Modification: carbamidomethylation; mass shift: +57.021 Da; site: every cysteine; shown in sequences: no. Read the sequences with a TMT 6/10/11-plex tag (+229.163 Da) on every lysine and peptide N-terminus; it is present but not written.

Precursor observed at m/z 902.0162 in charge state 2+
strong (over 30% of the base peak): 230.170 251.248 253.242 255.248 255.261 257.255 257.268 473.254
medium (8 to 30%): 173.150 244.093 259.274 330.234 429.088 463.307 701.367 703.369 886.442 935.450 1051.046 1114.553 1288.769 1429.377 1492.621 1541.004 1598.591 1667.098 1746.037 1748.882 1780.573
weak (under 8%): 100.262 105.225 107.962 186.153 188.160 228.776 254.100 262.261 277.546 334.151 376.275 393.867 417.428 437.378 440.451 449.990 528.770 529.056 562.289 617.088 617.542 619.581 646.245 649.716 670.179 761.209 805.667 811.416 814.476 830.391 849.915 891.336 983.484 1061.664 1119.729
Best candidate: QDLDQGLDLISK, probability 90%
Mods: only the fixed ones
Calculated monoisotopic mass: 1802.0191 Da
Protein match: Mitochondrial import receptor subunit TOM70 (A0A3Q2E7Z0)
Protein positions: 495-506
Measured neutral mass: 1802.018 Da
Residues whose order the peaks leave open: Q1-D2, L3-D4, Q5-G6, L7-D8
Peak labels: whole tag 230.17; b2 473.25; b4 701.37; b8 1114.55; y2 463.31; b6 886.44; a1 330.23; b5-H2O 811.42; y1 376.28

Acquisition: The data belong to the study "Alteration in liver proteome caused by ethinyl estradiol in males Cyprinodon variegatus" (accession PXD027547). Species sampled: Cyprinodon variegatus. Recorded for this sample: run type: fraction series; material: liver; sex: male; TMT mix: 5 ethinyl estradiol 100 ng/L pools and 5 solvent control (DMSO) pools; time: 7 days exposure. The protease used was trypsin. The mass spectrometer used for acquisition was LTQ Orbitrap Elite.